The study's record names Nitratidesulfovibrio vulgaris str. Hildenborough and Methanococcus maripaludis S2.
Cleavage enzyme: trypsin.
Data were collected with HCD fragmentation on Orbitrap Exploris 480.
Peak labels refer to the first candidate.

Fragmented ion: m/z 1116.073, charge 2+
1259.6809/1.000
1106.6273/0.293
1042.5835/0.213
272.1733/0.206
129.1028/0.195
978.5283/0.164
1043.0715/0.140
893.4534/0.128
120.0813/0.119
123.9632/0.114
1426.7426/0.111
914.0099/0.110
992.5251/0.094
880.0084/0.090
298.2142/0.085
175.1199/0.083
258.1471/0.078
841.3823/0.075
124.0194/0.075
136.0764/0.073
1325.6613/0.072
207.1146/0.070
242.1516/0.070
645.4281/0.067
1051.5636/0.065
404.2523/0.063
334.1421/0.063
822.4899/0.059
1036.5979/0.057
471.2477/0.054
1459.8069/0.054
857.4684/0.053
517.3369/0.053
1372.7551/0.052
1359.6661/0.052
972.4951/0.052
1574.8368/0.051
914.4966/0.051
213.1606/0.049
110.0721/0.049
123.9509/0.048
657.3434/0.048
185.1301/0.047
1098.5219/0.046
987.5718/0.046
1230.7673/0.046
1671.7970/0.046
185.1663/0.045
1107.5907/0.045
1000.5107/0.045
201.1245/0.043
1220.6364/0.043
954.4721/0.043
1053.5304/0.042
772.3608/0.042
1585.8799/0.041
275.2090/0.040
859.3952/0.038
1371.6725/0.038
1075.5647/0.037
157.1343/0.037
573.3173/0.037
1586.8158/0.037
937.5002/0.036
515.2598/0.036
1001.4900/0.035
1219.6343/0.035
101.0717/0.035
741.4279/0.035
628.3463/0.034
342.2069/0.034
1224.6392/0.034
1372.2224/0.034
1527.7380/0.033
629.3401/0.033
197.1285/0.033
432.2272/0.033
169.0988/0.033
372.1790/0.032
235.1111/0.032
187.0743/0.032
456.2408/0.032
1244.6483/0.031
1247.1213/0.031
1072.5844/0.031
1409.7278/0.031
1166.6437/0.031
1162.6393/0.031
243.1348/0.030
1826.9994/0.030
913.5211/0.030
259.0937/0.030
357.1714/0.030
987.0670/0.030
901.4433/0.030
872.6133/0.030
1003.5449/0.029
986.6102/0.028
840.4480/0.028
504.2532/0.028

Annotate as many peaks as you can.
imm(Y)	136.0764
y1	175.1199
a2	185.1663
b2	213.1606
GAL internal	242.1516
b3	342.2069
LEE internal	372.1790
y4	432.2272
b4	471.2477
y12-NH3++	573.3173
a5	629.3401
b5	657.3434
b6	772.3608
b7-H2O	841.3823
b7	859.3952
y9	893.4534
b8-H2O	954.4721
b8	972.4951
y10	992.5251
y19-NH3++	1001.4900
prec-NH3++	1107.5907
y12	1162.6393
y13	1259.6809
y14	1372.7551
y15	1459.8069
y16	1574.8368

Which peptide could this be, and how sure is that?
VLEEWDSIPGLVGGALYAEGR (near certain, 99%)
Probable co-eluting peptide: FDAVAVMTATDVDKTSPAASAAQELLLLGADPR, 3+, precursor 1115.58. Ions: y2 272.1733, b3 334.1421, b5 504.2532, y5 515.2598, y6 628.3463, y7 741.4279